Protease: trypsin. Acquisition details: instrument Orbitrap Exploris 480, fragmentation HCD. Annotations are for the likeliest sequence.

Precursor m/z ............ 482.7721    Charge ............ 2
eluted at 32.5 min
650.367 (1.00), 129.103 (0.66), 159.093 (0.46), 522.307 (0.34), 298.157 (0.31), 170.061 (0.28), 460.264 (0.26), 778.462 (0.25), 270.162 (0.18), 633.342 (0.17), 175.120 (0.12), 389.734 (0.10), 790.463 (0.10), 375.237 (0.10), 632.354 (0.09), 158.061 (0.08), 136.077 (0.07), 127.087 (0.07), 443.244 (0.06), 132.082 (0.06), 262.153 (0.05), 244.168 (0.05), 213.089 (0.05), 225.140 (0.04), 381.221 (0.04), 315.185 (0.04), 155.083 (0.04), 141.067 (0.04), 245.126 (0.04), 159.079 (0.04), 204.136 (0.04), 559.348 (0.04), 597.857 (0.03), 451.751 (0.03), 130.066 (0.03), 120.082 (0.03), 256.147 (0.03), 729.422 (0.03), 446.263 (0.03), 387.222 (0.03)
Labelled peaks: y1 175.12; y2 262.15; y3 375.24; y4 522.31; y5 650.37; y6 778.46; y6++ 389.73; b2 315.19; b3 443.24; y2-NH3 245.13; y5-H2O 632.35; y5-NH3 633.34; y6-NH3++ 381.22; b2-NH3 298.16; F immonium 120.08; W immonium 159.09
Candidate sequences:
1. WKQFLSR (99%)
Modifications: none; Calculated mass: 963.5290 Da; Error: +0.6 ppm; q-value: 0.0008; Order not fixed by the main ion series: none